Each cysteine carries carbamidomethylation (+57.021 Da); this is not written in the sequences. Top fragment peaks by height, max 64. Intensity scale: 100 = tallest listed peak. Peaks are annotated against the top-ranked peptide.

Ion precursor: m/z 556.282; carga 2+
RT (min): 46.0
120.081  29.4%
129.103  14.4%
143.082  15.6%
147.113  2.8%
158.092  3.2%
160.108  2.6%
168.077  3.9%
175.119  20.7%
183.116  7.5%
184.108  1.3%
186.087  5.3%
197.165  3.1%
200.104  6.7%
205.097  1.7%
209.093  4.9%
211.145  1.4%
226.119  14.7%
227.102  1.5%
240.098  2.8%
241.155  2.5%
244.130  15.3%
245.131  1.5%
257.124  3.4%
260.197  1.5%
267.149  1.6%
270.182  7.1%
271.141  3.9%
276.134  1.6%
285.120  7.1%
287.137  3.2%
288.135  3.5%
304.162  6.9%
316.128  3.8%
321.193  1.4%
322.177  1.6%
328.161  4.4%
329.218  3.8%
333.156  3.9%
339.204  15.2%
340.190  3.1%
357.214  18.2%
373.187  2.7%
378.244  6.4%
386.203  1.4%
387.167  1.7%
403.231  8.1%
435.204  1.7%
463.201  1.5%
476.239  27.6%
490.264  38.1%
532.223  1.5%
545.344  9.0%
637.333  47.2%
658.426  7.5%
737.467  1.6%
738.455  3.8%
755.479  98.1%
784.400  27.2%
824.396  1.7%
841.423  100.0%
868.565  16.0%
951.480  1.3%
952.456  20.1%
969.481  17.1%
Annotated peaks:
| m/z | ion |
|---|---|
| 120.081 | imm F |
| 143.082 | b2 |
| 158.092 | y1-NH3 |
| 175.119 | y1 |
| 186.087 | int QG |
| 200.104 | int AQ |
| 205.097 | int GF |
| 257.124 | int AQG |
| 271.141 | b3 |
| 287.137 | y2-NH3 |
| 304.162 | y2 |
| 328.161 | b4 |
| 333.156 | int QGF |
| 386.203 | y3-NH3 |
| 403.231 | y3 |
| 476.239 | y8-H2O++ |
| 490.264 | y4 |
| 637.333 | y5 |
| 784.400 | y6 |
| 824.396 | y7-NH3 |
| 841.423 | y7 |
| 952.456 | y8-NH3 |
| 969.481 | y8 |
Call: AAQGFFSVER (0.99)
Calculated mass: 1110.5458 Da | Share of listed intensity explained: 57% | Cleavages seen: 8 of 9 | Observed mass: 1110.549 Da | Residues whose order the peaks leave open: none
Likely also present: DKLPLGTVLR/2 at m/z 556.35, with b2 244.130, b3 357.214, y5 545.344, y6 658.426, y7 755.479, y8 868.565

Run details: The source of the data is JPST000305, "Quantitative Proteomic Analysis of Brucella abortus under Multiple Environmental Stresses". The material is from Brucella abortus. Experimental condition: strain: 104-M; material: cells. Proteolysis was carried out with trypsin. Spectra from Q Exactive.